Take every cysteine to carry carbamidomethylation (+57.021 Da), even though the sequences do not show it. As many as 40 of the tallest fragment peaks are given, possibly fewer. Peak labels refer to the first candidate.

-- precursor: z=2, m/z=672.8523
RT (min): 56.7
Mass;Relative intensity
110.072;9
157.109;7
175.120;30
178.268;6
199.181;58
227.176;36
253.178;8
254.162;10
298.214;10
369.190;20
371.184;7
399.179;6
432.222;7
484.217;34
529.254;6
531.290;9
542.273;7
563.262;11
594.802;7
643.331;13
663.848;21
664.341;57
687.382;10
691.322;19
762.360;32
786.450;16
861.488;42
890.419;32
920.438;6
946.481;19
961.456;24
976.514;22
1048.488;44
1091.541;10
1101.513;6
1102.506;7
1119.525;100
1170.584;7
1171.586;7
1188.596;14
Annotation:
m/z 664.341: p-NH3 2+
m/z 861.488: y6
m/z 484.217: b4
m/z 175.120: y1
m/z 976.514: y7
m/z 663.848: p-H2O 2+
m/z 369.190: b3
m/z 1188.596: y9
m/z 1091.541: y8
m/z 254.162: b2
m/z 110.072: H immonium
m/z 1170.584: b9
m/z 157.109: y1-H2O
m/z 594.802: y9 2+
m/z 920.438: b7
m/z 529.254: b8 2+
Shortlist:
#1 RPDDWHLHLR	99%
Chemical formula: C60H89N21O15 | Calculated monoisotopic mass: 1343.6847 Da | Precursor error: +4.0 ppm | Intensity explained: 38% | Bonds covered: 7 of 9 | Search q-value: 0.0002 | Organism: Rhizobium etli | Stretches of unproven order: W5-L7
Further peaks fit a co-eluting peptide: IIASAQAQMQER/2 at m/z 673.35, with b2 227.176, b3 298.214, y3 432.222, y4 563.262, y5 691.322, y6 762.360, y7 890.419, y8 961.456, y9 1048.488, y10 1119.525, b11 1171.586

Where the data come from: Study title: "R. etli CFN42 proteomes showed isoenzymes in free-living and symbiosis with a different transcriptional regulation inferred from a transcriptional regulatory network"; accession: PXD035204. The sample analysed here came from Rhizobium etli CFN 42. Recorded for this sample: strain: CFN42; material: bacteroids from root nodules; setting: symbiosis with Phaseolus vulgaris; time: 18 days post-inoculation. The protein sample was treated with trypsin for digestion. Measured on LTQ (HCD).